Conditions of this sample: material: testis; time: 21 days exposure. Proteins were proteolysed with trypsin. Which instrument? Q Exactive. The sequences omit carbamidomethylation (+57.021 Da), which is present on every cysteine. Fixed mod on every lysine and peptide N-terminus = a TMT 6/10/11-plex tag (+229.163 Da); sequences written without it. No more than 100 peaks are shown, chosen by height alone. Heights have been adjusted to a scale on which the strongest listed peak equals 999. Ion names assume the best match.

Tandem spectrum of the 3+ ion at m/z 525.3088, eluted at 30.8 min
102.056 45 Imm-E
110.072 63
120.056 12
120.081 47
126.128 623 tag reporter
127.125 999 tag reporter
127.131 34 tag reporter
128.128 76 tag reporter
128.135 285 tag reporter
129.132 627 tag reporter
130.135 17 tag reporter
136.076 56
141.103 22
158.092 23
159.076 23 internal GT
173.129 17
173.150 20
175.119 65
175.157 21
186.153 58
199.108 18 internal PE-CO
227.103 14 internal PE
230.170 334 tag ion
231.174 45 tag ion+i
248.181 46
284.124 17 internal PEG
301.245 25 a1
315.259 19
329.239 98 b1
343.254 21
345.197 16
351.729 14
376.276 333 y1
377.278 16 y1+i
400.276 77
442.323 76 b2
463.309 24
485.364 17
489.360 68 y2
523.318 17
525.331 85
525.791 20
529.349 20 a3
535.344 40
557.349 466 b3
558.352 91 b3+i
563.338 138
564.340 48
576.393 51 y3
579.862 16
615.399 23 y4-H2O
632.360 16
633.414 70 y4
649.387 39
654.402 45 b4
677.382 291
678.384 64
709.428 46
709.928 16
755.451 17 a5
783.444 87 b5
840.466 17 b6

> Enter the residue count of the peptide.
Peptide length = 11 residues.

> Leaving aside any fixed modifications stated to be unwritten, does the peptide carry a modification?
No modifications to list.

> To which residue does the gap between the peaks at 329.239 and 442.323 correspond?
The residue matching the gap of 113.084 is leucine or isoleucine (L/I), residue mass 113.084.

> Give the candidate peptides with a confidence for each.
1) VLDPEGTGSIK [99%]

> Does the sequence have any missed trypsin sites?
Missed cleavages: none.

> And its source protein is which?
Myosin regulatory light chain 2, skeletal muscle isoform A (mylpfa, O93409), residues 107 to 117.

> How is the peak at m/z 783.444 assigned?
It is b5 at m/z 783.444: the first 5 residues (VLDPE), charge 1+.